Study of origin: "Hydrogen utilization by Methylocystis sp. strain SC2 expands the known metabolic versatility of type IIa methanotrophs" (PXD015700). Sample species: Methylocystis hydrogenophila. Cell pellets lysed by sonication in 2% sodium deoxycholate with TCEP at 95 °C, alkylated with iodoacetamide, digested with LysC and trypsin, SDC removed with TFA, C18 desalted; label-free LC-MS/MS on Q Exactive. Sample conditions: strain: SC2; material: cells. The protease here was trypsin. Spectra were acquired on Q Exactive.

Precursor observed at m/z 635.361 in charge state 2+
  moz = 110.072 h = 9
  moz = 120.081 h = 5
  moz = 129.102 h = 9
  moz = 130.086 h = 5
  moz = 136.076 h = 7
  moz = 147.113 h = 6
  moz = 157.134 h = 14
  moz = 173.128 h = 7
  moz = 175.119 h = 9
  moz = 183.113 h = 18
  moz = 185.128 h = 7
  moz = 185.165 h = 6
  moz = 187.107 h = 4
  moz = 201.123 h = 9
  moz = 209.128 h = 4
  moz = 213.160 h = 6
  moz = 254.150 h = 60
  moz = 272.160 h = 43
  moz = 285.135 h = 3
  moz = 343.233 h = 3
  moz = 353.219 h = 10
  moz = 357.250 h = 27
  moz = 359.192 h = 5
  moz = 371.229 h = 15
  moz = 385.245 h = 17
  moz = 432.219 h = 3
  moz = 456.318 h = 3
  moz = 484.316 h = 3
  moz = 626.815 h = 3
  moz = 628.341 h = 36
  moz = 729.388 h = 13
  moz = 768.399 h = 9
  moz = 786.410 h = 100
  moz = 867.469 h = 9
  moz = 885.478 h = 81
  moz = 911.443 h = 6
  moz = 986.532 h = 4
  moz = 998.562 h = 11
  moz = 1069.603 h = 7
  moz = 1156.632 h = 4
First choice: LSAIVGTPVAGER
Match probability: 0.99
PTMs: none
Monoisotopic mass: 1268.7089 Da
Backbone bonds with an ion: 9 of 12
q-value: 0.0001
Neutral mass: 1268.707 Da
Annotation:
m/z 175.12: y1 +R
m/z 432.22: y4 +AGE
m/z 628.34: y6 +PV
m/z 729.39: y7 +T
m/z 786.41: y8 +G
m/z 885.48: y9 +V
m/z 998.56: y10 +I
m/z 1069.60: y11 +A
m/z 1156.63: y12 +S
m/z 201.12: b2 +LS
m/z 272.16: b3 +A
m/z 385.25: b4 +I
m/z 484.32: b5 +V
m/z 768.40: y8-H2O
m/z 867.47: y9-H2O
m/z 183.11: b2-H2O
m/z 254.15: b3-H2O
m/z 173.13: a2
m/z 357.25: a4
m/z 456.32: a5
m/z 157.13: int(AI-CO)
m/z 185.13: int(AI)
m/z 185.17: int(IV-CO)
m/z 213.16: int(IV)
m/z 371.23: int(SAIV)